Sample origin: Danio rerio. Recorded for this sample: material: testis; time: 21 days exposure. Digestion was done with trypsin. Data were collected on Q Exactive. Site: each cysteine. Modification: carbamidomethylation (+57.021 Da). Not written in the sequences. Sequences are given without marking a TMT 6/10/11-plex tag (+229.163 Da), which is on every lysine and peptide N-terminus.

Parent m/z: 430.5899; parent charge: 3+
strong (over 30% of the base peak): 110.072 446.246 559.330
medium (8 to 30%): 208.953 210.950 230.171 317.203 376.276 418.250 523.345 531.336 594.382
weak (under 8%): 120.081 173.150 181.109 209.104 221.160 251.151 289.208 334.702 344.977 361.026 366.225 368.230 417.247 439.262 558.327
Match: SELHAFK
Chance of being right: 0.99
PTMs: only the fixed ones
Precursor mass error: -5.1 ppm
Matched intensity: 89%
Backbone bonds with an ion: 6 of 6
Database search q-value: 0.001
Precursor neutral mass: 1288.748 Da
Termini: one end was not made by the enzyme
Order not shown by the fragments: none
Fragment ions: y1 (376.276) | y2 (523.345) | y3 (594.382) | y4++ (366.225) | b1 (317.203) | b2 (446.246) | b3 (559.330) | a1 (289.208) | a2 (418.250) | a3 (531.336) | int(HA-CO) (181.109) | int(HA) (209.104) | int(LH) (251.151) | Imm-H (110.072) | Imm-F (120.081) | intact tag (230.171)